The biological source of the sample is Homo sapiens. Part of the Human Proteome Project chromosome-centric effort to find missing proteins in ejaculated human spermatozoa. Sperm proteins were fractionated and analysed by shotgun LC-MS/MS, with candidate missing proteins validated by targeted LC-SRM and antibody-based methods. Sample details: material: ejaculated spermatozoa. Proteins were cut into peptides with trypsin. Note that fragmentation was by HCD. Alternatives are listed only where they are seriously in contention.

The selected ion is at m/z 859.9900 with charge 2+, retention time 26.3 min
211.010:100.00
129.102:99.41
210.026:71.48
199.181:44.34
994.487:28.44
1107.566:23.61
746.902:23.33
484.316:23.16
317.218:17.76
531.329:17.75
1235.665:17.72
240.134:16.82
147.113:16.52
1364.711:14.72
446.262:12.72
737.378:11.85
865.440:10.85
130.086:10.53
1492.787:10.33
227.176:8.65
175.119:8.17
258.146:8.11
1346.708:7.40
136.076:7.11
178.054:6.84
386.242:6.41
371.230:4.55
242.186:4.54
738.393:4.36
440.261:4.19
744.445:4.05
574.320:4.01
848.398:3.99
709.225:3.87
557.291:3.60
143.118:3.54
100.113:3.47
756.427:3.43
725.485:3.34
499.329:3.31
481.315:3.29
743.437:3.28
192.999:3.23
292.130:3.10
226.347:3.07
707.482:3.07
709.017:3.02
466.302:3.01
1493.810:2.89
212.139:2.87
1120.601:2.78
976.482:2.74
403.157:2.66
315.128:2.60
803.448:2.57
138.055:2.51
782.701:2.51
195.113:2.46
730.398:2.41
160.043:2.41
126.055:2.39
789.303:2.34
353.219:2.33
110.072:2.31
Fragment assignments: 129.102 [y1-H2O] | 130.086 [y1-NH3] | 136.076 [Imm-Y] | 147.113 [y1] | 199.181 [a2] | 227.176 [b2] | 240.134 [KE-H2O internal] | 242.186 [y2-H2O] | 258.146 [KE internal] | 292.130 [QY internal] | 315.128 [QEG internal] | 317.218 [y3] | 353.219 [IKE-H2O internal] | 371.230 [IKE internal] | 386.242 [KEK internal] | 446.262 [y4] | 466.302 [b4-H2O] | 484.316 [b4] | 557.291 [y5-NH3] | 574.320 [y5] | 707.482 [b6-H2O] | 725.485 [b6] | 730.398 [b12^2+] | 737.378 [y6] | 738.393 [y12-NH3^2+] | 746.902 [y12^2+] | 803.448 [y13^2+] | 865.440 [y7] | 976.482 [y8-H2O] | 994.487 [y8] | 1107.566 [y9] | 1235.665 [y10] | 1346.708 [y11-H2O] | 1364.711 [y11] | 1492.787 [y12]
First choice: IIKEKIEQYQEGLK (99%)
Elemental formula: C78H131N19O24 | Theoretical neutral mass: 1717.9614 Da | Intensity explained: 63% | Cleavages seen: 13 of 13 | Species: Homo sapiens | Measured neutral mass: 1717.965 Da | Order not shown by the fragments: none